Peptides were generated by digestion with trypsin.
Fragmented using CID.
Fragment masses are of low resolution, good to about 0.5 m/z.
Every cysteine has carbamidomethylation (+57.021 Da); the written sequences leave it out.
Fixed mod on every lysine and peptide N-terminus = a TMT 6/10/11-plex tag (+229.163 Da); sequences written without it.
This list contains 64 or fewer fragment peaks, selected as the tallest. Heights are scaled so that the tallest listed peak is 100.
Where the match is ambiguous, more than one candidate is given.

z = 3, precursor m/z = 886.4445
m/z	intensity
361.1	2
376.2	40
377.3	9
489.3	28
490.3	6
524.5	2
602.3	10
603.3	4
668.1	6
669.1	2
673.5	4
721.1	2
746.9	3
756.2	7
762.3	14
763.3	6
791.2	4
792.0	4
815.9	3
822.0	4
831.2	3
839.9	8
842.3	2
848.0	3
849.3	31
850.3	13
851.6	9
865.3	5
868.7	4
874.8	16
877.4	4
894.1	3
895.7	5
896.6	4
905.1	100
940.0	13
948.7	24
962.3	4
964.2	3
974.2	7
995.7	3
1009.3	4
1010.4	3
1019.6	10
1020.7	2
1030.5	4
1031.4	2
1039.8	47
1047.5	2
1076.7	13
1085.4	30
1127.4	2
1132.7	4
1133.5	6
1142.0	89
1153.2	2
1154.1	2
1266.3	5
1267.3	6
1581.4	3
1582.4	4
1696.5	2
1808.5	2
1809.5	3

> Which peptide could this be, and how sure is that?
MYGSPEDGSIDEANLSCILK
Probability: 99%

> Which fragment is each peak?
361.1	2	b1
376.2	40	y1
377.3	9	y1 isotope
489.3	28	y2
490.3	6	y2 isotope
524.5	2	?
602.3	10	y3
603.3	4	y3 isotope
668.1	6	b4
669.1	2	b4 isotope
673.5	4	?
721.1	2	?
746.9	3	?
756.2	7	?
762.3	14	y4
763.3	6	y4 isotope
791.2	4	b13++
792.0	4	?
815.9	3	y13-H2O++
822.0	4	?
831.2	3	?
839.9	8	?
842.3	2	?
848.0	3	?
849.3	31	y5
850.3	13	y5 isotope
851.6	9	?
865.3	5	?
868.7	4	?
874.8	16	?
877.4	4	?
894.1	3	b6
895.7	5	?
896.6	4	?
905.1	100	b15++
940.0	13	?
948.7	24	b16++
962.3	4	y6
964.2	3	?
974.2	7	?
995.7	3	y16++
1009.3	4	b7
1010.4	3	b7 isotope
1019.6	10	b17-H2O++
1020.7	2	?
1030.5	4	?
1031.4	2	?
1039.8	47	?
1047.5	2	?
1076.7	13	y7
1085.4	30	b18++
1127.4	2	?
1132.7	4	?
1133.5	6	?
1142.0	89	b19++
1153.2	2	b9
1154.1	2	?
1266.3	5	b10
1267.3	6	?
1581.4	3	b13
1582.4	4	b13 isotope
1696.5	2	?
1808.5	2	?
1809.5	3	?

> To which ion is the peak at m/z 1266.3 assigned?
Ion: b10. m/z: 1266.3. Corresponds to the first 10 residues (MYGSPEDGSI), charge 1+.

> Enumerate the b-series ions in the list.
b1, b4, b6, b7, b9, b10, b13, b15, b16, b18 and b19.

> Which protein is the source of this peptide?
Lysophosphatidylcholine acyltransferase 1 (Lpcat1, Q3TFD2), residues 427 to 446.

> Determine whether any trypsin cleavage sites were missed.
No, none.